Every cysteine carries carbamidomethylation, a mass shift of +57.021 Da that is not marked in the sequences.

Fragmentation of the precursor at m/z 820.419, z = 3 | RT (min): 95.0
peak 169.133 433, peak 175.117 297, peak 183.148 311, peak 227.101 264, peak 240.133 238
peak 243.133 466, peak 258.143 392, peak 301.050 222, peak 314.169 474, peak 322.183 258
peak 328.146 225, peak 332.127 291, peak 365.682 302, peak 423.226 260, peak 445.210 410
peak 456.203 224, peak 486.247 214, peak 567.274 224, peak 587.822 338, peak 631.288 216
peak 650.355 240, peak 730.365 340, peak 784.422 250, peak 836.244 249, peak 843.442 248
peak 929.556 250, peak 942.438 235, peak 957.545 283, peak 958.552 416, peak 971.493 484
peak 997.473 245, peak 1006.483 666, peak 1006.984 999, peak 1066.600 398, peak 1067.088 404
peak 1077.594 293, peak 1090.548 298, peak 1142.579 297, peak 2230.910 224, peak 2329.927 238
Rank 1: LHHDQVLAGFAGATADAFTLFEK
Estimated probability: 90%
Other possibilities: none
Modifications: none
Calculated monoisotopic mass: 2458.2281 Da
Backbone bonds with an ion: 7 of 22
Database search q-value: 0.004
Measured neutral mass: 2458.235 Da
Order not shown by the fragments: L1-Q5, A8-G9, F10-A13, T14-A17, F18-L20, F21-K23
Interpreted peaks:
peak 169.133 433 [?], peak 175.117 297 [?], peak 183.148 311 [?], peak 227.101 264 [?], peak 240.133 238 [?]
peak 243.133 466 [?], peak 258.143 392 [y2-H2O], peak 301.050 222 [?], peak 314.169 474 [?], peak 322.183 258 [?]
peak 328.146 225 [?], peak 332.127 291 [?], peak 365.682 302 [b6^2], peak 423.226 260 [y3], peak 445.210 410 [?]
peak 456.203 224 [?], peak 486.247 214 [b9^2], peak 567.274 224 [?], peak 587.822 338 [?], peak 631.288 216 [b5]
peak 650.355 240 [?], peak 730.365 340 [b6], peak 784.422 250 [y6], peak 836.244 249 [?], peak 843.442 248 [b7]
peak 929.556 250 [?], peak 942.438 235 [?], peak 957.545 283 [?], peak 958.552 416 [?], peak 971.493 484 [b9]
peak 997.473 245 [?], peak 1006.483 666 [?], peak 1006.984 999 [?], peak 1066.600 398 [?], peak 1067.088 404 [?]
peak 1077.594 293 [?], peak 1090.548 298 [?], peak 1142.579 297 [y10], peak 2230.910 224 [?], peak 2329.927 238 [?]

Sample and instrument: Organism(s): Nitrospira moscoviensis. Recorded for this sample: run type: fraction series; strain: M-1; genome: NZ_CP011801.1; material: cells; medium: NOB mineral salts medium with nitrite; setting: membrane bioreactor, steady state; extract: soluble protein fraction, high pH reversed-phase fractionated; fraction: high pH fraction 7. The proteins underwent trypsin digestion. MS/MS acquired on Q Exactive.